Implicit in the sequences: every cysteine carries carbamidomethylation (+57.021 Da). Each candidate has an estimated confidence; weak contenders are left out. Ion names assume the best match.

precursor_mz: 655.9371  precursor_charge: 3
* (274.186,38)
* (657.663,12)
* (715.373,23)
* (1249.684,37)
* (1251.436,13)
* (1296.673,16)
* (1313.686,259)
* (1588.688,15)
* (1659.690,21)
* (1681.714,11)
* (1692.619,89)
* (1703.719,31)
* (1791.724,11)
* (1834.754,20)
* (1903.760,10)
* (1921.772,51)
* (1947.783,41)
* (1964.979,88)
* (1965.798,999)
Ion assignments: y2 +VR at 274.186; y6 at 715.373; y14 at 1588.688; y15 +D at 1703.719; y16 +M at 1834.754; b11 at 1251.436; b15 at 1692.619; precursor at 1965.798
Proposed peptide: MMDYLQGSGETPQTDVR plus a calcium ion in place of two protons (+37.947 Da), site not determined (uncertain)

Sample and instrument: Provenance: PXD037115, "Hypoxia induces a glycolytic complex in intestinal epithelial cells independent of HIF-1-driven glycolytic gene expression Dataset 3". The origin of the sample is Homo sapiens. Sample details: strain: Caco-2; material: cells. Protease used: trypsin. The mass spectrometer used for acquisition was Q Exactive. Fragment m/z values are singly charged equivalents where a charge could be assigned, and as recorded otherwise.